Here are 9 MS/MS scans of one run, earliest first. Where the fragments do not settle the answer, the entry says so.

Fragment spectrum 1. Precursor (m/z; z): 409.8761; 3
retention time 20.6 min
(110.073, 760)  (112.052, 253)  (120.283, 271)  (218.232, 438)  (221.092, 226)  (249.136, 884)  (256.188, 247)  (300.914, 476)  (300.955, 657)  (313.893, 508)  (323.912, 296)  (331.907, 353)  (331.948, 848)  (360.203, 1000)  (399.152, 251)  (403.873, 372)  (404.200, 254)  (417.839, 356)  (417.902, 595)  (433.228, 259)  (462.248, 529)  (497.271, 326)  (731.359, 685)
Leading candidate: RAYAPGDHGAGR, 0.65
Assignments:
360.203: y4
249.136: y5²⁺
462.248: b4
731.359: b7
403.873: precursor-H2O³⁺
404.200: precursor-NH3³⁺
110.073: imm(H)

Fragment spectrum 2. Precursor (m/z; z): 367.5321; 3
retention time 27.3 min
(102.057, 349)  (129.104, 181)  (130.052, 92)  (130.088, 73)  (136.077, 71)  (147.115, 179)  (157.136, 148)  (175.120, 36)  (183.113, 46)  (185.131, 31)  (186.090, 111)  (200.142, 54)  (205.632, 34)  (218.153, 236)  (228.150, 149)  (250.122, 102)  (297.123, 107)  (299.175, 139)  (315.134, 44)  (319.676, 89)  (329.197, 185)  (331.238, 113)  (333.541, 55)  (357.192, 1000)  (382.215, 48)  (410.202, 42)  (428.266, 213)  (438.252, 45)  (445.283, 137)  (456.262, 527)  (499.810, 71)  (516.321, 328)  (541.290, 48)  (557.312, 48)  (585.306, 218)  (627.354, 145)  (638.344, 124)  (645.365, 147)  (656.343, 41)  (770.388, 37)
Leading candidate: unidentified

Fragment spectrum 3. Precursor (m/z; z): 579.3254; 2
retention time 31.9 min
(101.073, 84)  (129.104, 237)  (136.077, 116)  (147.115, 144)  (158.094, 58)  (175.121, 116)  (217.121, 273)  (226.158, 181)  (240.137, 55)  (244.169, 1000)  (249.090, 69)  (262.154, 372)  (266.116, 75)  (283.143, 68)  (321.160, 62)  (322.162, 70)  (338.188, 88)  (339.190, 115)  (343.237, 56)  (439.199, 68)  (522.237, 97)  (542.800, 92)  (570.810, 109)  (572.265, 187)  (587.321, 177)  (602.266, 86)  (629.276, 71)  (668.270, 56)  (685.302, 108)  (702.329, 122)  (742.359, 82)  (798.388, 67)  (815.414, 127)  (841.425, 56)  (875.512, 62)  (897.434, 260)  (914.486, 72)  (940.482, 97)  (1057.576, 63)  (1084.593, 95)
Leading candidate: none found

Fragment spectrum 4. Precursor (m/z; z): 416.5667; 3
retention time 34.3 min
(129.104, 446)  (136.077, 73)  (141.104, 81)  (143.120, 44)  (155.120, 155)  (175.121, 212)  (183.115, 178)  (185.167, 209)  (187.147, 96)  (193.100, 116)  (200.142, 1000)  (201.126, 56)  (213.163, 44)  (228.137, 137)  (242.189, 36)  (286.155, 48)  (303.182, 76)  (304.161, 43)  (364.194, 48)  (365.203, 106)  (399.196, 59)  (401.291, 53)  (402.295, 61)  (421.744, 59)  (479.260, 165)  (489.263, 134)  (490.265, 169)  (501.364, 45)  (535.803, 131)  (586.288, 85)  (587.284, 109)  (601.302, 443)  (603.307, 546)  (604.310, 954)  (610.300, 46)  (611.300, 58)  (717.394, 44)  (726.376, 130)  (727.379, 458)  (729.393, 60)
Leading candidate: no confident match

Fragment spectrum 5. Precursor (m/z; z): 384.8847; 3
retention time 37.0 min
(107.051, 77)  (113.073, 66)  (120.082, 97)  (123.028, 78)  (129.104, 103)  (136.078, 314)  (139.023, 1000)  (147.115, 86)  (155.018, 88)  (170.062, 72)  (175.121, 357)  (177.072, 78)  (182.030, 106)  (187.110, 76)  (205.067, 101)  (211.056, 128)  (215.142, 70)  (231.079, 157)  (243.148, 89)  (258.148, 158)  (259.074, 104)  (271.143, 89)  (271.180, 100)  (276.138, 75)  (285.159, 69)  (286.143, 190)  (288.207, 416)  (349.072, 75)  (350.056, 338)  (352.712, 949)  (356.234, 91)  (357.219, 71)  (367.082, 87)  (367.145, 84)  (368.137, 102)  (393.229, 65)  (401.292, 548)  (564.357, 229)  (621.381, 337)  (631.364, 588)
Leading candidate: HALAIMPTGGGK, 0.55
Assignments:
147.115: y1
393.229: b4
187.110: y2-NH3

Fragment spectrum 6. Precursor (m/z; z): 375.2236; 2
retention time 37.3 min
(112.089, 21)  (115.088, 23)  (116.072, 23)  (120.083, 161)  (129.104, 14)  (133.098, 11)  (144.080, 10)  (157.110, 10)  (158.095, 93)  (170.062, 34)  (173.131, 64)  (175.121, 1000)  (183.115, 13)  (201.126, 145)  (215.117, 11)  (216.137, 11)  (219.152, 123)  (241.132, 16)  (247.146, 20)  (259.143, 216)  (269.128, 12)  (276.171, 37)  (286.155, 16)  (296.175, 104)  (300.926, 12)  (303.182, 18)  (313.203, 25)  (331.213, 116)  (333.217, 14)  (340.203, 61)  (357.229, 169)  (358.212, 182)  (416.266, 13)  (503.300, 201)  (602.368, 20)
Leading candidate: FVSLGAR, 0.85
Assignments:
175.121: y1
303.182: y3
416.266: y4
503.300: y5
602.368: y6
247.146: b2
157.110: y1-H2O
158.095: y1-NH3
286.155: y3-NH3
219.152: a2
173.131: int(SL-CO)
183.115: int(SL-H2O)
201.126: int(SL)
112.089: imm(R-NH3)
120.083: imm(F)

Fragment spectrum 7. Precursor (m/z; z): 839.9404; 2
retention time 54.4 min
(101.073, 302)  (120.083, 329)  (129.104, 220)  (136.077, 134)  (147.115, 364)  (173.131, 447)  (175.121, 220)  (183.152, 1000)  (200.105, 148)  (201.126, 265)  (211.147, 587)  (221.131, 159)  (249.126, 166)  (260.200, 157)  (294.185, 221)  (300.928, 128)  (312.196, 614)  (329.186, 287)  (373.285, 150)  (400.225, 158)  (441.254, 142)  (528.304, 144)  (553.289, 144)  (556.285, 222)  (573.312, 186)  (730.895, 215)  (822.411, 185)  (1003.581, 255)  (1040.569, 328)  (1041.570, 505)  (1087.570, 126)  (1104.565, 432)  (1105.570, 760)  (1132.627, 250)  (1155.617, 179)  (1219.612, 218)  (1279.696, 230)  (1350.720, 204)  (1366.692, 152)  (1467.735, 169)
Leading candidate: unassigned

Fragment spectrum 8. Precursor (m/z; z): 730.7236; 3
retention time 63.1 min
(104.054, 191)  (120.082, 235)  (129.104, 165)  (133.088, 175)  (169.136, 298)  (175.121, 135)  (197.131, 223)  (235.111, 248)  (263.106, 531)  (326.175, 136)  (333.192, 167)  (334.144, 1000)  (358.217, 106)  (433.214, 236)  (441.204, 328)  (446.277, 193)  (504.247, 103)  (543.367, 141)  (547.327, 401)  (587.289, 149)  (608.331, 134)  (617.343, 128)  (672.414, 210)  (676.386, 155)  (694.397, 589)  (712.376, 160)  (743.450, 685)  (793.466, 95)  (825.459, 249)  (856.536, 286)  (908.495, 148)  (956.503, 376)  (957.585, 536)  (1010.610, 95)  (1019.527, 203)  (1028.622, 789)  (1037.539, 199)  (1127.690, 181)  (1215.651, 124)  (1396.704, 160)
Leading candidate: unidentified

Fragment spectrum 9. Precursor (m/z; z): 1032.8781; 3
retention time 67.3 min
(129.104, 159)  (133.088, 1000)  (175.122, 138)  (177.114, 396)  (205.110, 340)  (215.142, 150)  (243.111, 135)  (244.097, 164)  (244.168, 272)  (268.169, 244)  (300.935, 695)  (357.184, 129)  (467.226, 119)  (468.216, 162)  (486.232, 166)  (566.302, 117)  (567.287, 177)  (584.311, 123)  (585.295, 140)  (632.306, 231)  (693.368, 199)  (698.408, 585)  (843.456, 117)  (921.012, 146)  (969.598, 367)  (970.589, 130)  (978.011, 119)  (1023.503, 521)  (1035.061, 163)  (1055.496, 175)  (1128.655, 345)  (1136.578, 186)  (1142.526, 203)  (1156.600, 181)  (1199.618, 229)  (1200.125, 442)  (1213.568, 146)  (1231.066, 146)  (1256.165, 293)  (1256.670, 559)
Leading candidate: unknown

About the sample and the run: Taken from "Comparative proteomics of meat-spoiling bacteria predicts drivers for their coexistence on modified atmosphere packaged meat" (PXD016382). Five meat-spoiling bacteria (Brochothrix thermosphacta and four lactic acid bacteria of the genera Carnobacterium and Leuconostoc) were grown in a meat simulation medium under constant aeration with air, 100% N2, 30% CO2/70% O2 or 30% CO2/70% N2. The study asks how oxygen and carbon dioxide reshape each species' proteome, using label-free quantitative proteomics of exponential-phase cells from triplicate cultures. Recorded for this sample: material: bacterial cells; medium: meat simulation medium; time: exponential growth phase. Enzyme used for proteolysis: trypsin. The instrument was Q Exactive HF-X, and the fragmentation method was HCD.